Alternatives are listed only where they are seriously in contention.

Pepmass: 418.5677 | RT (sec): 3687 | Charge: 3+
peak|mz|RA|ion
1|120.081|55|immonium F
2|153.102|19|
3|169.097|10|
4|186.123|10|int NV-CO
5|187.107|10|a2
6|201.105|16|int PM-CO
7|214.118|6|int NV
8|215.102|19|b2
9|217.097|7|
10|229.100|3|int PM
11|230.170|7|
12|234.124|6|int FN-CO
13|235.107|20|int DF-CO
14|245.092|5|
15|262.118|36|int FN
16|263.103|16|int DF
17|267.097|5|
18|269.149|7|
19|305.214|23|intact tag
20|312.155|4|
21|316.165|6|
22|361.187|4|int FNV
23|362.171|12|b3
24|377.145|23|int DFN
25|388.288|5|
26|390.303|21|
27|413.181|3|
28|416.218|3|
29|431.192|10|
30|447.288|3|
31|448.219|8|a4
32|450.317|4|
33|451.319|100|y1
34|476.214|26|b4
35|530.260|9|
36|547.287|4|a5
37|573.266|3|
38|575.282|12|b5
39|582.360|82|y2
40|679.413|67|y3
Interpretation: VDFNVPMK[TMTpro]
Probability correct: 0.99
Modified residues: a TMTpro tag on K8; Molecular formula: C51[13C]7H93N11[15N]2O15S; Precursor mass error: +0.2 ppm; Intensity explained: 81%; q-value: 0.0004; Stretches of unproven order: V1-D2

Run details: Source organism: Rattus norvegicus. Conditions of this sample: material: hippocampus; time: young adult (8 weeks old at start); tmt mix: ethanol gavage and water gavage rats; fraction: 23. Protease for the digest: trypsin. Run on Q Exactive HF.